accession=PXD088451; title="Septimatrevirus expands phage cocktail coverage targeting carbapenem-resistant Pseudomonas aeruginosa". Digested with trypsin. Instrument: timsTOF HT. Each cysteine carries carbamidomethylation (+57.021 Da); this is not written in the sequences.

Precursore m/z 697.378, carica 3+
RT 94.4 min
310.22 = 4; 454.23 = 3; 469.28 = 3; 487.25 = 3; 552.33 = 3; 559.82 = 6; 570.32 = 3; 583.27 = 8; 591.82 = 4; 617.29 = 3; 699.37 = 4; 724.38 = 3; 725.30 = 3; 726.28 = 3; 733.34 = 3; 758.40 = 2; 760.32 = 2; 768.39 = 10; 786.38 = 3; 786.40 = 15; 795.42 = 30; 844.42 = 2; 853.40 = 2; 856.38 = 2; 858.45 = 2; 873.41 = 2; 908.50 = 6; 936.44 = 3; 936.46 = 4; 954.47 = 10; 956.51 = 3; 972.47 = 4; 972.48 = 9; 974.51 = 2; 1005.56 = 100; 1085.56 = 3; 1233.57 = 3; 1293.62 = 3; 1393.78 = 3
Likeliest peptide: LVQQTESWLPIVLEYSGK
Conf.: 0.99
Chemical formula: C97H152N22O29 | Monoisotopic mass: 2089.1096 Da | Intensity explained: 75% | Backbone bonds with an ion: 10 of 17 | Observed mass: 2089.112 Da | Residues the ladder does not order: L1-Q4, V12-L13, Y15-K18
Identified fragments:
ion	m/z
y4+	454.23
b4+	469.28
y10++	559.82
b5+	570.32
y5+	583.27
b6+	699.37
a7+	758.40
b7-H2O+	768.39
b7+	786.40
y7+	795.42
y8+	908.50
b8-H2O+	954.47
b8+	972.48
y9+	1005.56
b9+	1085.56